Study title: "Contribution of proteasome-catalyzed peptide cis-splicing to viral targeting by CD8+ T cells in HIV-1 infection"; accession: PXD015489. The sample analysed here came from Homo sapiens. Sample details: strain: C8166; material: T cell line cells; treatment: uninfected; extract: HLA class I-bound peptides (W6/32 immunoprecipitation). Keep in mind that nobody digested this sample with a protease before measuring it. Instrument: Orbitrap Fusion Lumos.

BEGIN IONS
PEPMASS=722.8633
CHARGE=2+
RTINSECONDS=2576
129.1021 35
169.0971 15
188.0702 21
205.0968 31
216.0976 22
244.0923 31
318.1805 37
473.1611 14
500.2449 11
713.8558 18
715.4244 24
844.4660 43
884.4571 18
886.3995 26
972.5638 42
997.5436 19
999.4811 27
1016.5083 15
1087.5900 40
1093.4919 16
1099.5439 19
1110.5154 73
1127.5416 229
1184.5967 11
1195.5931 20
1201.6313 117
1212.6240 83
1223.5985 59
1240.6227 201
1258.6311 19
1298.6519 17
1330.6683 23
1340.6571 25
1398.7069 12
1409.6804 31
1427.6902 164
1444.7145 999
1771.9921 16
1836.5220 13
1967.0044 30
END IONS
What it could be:
1. NENDKERIQIW - 99%
Elemental formula: C62H97N19O21
Theoretical neutral mass: 1443.7106 Da
Precursor mass error: +1.0 ppm
Explained intensity: 82%
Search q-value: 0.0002
Species: Homo sapiens
Observed mass: 1443.712 Da
Order not fixed by the main ion series: none
What each peak is: 205.0968 [y1] | 216.0976 [a2] | 244.0923 [b2] | 318.1805 [y2] | 473.1611 [b4] | 500.2449 [b8++] | 713.8558 [p-H2O++] | 715.4244 [y5] | 844.4660 [y6] | 886.3995 [b7] | 972.5638 [y7] | 999.4811 [b8] | 1087.5900 [y8] | 1099.5439 [a9] | 1110.5154 [b9-NH3] | 1127.5416 [b9] | 1184.5967 [y9-NH3] | 1201.6313 [y9] | 1212.6240 [a10] | 1223.5985 [b10-NH3] | 1240.6227 [b10] | 1330.6683 [y10] | 1444.7145 [p]